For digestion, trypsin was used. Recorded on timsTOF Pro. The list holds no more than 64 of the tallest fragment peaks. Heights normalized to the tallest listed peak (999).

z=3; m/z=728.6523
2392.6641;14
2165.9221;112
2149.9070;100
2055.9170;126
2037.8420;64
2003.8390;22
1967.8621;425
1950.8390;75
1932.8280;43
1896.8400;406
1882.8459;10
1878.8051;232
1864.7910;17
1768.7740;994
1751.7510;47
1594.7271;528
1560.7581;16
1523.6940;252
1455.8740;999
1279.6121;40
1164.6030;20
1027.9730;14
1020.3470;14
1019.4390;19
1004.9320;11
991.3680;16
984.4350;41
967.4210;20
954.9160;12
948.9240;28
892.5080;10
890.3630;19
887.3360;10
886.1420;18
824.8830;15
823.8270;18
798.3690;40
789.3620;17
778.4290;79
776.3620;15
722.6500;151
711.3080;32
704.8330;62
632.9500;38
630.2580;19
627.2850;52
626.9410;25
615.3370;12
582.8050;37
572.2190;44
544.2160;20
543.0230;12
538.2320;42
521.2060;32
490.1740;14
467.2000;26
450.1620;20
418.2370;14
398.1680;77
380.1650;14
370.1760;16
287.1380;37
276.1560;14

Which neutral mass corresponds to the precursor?
The neutral mass is 2182.935 Da, from (m/z − 1.00728) × 3.

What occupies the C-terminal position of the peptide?
Lysine, i.e. K.

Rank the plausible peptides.
ESAQC[Propionamide]ADEDEKEFQNIEK
Match confidence: fairly confident

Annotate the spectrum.
1768.77 (y14), 1594.73 (y13), 1967.86 (y16), 1896.84 (y15), 1523.69 (y12), 1878.81 (y15-H2O), 722.65 (precursor-H2O^3), 398.17 (b4-H2O), 1950.84 (y16-NH3), 2037.84 (b17), 704.83 (y11^2), 1751.75 (y14-NH3), 572.22 (b5-H2O), 984.44 (y16^2), 1279.61 (y10), 632.95 (y15^3), 287.14 (int SAQ), 582.81 (y9^2), 948.92 (y15^2), 1164.60 (y9), 630.26 (b11-H2O^2), 1019.44 (b17^2), 789.36 (y13-NH3^2), 1020.35 (b9), 276.16 (y2), 954.92 (b16^2), 887.34 (b8-H2O)